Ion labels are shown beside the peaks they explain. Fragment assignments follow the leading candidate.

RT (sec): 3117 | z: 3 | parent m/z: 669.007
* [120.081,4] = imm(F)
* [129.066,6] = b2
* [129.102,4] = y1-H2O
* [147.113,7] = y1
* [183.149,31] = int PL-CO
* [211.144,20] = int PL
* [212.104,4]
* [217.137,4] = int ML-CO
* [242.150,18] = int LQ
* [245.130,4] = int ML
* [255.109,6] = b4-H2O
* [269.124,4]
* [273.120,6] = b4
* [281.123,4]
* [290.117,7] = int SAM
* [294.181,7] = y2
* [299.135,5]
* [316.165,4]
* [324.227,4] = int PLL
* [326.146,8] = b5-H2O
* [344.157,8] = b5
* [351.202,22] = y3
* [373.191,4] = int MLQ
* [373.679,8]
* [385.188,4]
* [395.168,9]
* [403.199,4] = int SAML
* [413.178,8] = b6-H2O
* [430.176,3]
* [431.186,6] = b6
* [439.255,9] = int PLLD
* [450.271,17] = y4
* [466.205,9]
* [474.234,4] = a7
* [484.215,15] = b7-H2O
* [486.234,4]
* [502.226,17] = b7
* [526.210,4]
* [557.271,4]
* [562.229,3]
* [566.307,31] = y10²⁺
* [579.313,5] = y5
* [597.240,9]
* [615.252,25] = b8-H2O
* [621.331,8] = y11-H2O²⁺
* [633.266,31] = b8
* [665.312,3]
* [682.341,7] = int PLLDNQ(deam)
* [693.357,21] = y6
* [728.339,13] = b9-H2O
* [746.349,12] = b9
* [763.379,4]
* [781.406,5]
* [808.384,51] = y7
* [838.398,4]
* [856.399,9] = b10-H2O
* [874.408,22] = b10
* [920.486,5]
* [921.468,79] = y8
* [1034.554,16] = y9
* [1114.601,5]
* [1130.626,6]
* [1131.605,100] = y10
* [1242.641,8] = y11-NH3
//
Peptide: AGGSASAMLQPLLDNQ(deam)VGFK - strong / AGGSASAMLQPLLDN(deam)QVGFK - very weak
The site of the modification is ambiguous.
Mods: deamidation on Q16 | Elemental formula: C87H141N23O29S | Cleavages seen: 17 of 19 | Protein: Proteasome subunit beta type-1 (PSMB1, P20618) | Protein's organism: Homo sapiens | Precursor neutral mass: 2003.999 Da

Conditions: The sample was taken from Homo sapiens. Proteins were proteolysed with trypsin. Fragmentation type: HCD.